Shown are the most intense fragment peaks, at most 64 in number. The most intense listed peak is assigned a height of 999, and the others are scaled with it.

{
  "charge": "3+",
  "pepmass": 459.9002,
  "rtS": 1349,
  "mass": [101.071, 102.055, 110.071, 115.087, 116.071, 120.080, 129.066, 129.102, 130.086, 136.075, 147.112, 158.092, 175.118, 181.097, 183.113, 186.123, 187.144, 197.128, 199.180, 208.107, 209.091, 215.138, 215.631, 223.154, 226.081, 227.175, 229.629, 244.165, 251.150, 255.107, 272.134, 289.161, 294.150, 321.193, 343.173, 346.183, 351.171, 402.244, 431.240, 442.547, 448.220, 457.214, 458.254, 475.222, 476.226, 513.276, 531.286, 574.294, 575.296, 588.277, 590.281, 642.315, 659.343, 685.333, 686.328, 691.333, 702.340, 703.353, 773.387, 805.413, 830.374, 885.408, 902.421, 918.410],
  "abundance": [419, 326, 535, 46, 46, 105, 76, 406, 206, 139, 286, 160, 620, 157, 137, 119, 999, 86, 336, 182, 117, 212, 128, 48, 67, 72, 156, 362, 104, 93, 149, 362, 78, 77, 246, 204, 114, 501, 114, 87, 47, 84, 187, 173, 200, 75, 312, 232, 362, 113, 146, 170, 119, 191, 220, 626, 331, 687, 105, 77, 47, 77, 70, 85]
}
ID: QPLHENQELNR
Conf.: 99%
Mods: none
Chemical formula: C57H92N20O20
Theoretical neutral mass: 1376.6797 Da
Mass error: -0.7 ppm
Share of listed intensity explained: 38%
Bonds covered: 7 of 10
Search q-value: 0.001
Taxon: Mytilus edulis
Order not shown by the fragments: Q1-H4
Assignments: 101.071 = a1; 102.055 = imm E; 110.071 = imm H; 158.092 = y1-NH3; 175.118 = y1; 208.107 = b2-H2O; 209.091 = b2-NH3; 229.629 = b4-H2O++; 272.134 = y2-NH3; 289.161 = y2; 294.150 = b5-H2O++; 321.193 = b3-H2O; 351.171 = b6-H2O++; 402.244 = y3; 458.254 = b4-H2O; 513.276 = y4-H2O; 531.286 = y4; 588.277 = b5-NH3; 642.315 = y5-NH3; 659.343 = y5; 773.387 = y6; 830.374 = b7-NH3; 885.408 = y7-NH3; 902.421 = y7

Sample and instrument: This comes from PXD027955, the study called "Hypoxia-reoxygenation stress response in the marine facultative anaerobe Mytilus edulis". The analysed material came from Mytilus edulis. Sample details: material: digestive gland mitochondria; extract: phosphoprotein enrichment; treatment: normoxic control. Proteolytic enzyme: trypsin. MS used: Q Exactive.